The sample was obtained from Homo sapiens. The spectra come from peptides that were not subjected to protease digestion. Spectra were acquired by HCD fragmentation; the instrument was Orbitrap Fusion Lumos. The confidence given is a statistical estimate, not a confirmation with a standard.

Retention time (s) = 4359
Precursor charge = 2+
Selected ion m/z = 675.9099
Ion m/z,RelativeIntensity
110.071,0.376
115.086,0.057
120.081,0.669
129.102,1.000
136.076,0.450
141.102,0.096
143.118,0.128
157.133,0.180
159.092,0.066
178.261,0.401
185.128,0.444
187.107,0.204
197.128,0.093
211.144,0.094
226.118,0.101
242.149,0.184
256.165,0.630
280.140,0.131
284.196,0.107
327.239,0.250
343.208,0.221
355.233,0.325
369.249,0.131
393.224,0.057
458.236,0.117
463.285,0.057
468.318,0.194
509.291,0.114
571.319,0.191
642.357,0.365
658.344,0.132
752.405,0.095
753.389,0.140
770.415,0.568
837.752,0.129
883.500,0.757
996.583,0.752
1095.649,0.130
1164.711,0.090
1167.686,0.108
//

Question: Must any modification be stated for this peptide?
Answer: The answer is no.

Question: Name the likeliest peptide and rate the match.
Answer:
* LAAVLLQALDRPA (99%)

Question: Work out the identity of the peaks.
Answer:
- a2, 157.133
- b2, 185.128
- y2, 187.107
- internal LQ, 242.149
- b3, 256.165
- internal AVL, 284.196
- a4, 327.239
- y3, 343.208
- b4, 355.233
- y4, 458.236
- b5, 468.318
- y5, 571.319
- y6, 642.357
- y7-H2O, 752.405
- y7-NH3, 753.389
- y7, 770.415
- y8, 883.500
- y9, 996.583
- y10, 1095.649
- b11, 1164.711

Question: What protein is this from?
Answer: Neurosecretory protein VGF (VGF, O15240), residues 82 to 94.

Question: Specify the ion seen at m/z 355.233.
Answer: The identity of the m/z 355.233 peak is b4: the first 4 residues (LAAV), charge 1+.

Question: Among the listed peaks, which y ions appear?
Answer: y2, y3, y4, y5, y6, y7, y8, y9 and y10.